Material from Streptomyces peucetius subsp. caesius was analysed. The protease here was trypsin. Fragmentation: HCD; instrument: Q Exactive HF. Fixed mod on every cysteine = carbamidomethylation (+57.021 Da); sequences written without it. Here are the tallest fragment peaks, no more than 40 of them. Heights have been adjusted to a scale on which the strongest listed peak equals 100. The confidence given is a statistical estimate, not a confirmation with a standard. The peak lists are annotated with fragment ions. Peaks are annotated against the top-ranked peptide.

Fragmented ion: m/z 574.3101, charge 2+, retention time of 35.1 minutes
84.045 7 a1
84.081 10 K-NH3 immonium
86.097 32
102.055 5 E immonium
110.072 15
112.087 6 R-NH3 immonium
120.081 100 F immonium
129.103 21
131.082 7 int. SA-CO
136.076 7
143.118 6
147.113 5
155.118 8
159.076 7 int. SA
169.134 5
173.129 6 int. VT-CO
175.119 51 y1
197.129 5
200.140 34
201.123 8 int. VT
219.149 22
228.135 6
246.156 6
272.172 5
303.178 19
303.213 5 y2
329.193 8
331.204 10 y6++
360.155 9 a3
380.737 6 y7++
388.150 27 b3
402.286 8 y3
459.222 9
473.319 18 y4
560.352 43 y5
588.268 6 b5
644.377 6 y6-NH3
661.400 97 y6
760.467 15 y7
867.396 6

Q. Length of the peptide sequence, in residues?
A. It has 10 residues.

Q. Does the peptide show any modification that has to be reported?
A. Yes, as follows: cyclisation to pyroglutamate on the N-terminus.

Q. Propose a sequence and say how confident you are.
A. [Gln->pyro-Glu]-QEFVTSAVKR [99%]

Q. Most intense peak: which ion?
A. That peak, m/z 120.081, is F immonium: the immonium ion of phenylalanine.

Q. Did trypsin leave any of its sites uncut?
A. missed=1; after K9.